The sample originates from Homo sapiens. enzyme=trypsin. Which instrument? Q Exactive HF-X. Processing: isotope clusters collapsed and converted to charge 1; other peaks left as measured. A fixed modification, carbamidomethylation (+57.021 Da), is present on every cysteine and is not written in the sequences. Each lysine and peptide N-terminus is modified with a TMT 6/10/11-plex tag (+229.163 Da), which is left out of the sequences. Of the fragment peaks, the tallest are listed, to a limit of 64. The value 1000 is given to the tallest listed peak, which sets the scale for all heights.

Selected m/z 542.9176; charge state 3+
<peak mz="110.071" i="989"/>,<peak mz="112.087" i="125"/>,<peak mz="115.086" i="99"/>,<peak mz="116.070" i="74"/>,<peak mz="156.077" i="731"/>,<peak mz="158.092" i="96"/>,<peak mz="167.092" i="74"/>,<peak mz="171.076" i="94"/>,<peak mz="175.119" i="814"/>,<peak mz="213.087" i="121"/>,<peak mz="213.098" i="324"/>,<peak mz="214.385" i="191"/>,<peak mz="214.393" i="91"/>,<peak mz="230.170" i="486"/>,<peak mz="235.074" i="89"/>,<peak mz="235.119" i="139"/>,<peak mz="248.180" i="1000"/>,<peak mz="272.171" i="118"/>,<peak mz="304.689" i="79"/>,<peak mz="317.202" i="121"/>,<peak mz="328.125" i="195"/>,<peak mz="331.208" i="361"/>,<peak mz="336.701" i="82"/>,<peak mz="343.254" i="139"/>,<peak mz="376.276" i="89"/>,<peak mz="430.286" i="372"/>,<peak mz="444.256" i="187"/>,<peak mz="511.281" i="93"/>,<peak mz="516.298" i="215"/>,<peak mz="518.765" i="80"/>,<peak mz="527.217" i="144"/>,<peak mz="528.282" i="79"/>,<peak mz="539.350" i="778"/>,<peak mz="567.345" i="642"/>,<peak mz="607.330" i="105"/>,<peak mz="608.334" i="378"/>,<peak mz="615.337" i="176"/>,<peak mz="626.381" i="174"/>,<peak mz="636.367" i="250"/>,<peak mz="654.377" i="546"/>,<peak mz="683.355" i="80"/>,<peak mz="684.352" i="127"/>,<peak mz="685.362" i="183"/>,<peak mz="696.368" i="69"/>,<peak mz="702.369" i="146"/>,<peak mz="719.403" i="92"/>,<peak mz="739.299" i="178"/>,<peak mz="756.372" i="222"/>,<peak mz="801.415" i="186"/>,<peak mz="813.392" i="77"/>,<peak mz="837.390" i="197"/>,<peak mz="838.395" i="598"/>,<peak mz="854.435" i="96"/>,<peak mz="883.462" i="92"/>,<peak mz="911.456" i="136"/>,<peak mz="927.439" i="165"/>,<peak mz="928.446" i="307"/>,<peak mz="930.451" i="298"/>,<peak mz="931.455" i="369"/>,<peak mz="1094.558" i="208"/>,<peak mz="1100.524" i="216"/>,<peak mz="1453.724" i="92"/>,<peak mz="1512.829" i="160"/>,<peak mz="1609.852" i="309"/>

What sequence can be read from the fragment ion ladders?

In neutral form, the 3+ precursor at m/z 542.9176 has a mass of 1625.731 Da.

y-ion series, C-terminus onward, starting at 19.018 (water plus a proton):
y1 156.077: +137.059 = H
y2 213.098: +57.021 = G
y3 328.125: +115.027 = D
y5 527.217: +199.092 = a gap that fits A + Q (order open)
y7 739.299: +212.082 = a gap that fits D + P (order open)
The whole peptide (MH+) lies 887.44 above the last y ion, matching a gap (residues unknown)

b ions in order from the N-terminus, measured from a proton (1.007):
b1 343.254: +342.247 = L/I with the terminal +229.16
b2 430.286: +87.032 = S
b3 567.345: +137.059 = H
b4 654.377: +87.032 = S
b5 801.415: +147.038 = M(+15.99)
b(n) 1100.524: +299.109 = a gap (residues unknown)

Joining the ladders at b 801.415 and y 739.299: 87.03 = S

These singly charged ions give only part of the sequence: LSHSM[+15.9949]S[212.082][199.092]DGH. L stands for leucine or isoleucine, which have the same mass.

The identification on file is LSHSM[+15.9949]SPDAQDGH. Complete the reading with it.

212.082 = PD (calculated 212.080)
199.092 = AQ (calculated 199.096)
Calculated mass 1625.731 Da; observed 1625.731 Da.

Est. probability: 0.99
Fragment matches: 110.071 imm H; 539.350 a3; 156.077 y1; 567.345 b3; 654.377 b4; 230.170 tag ion; 430.286 b2; 213.098 y2; 636.367 b4-H2O; 1100.524 b8; 328.125 y3; 801.415 b5; 739.299 y7; 626.381 a4; 527.217 y5; 343.254 b1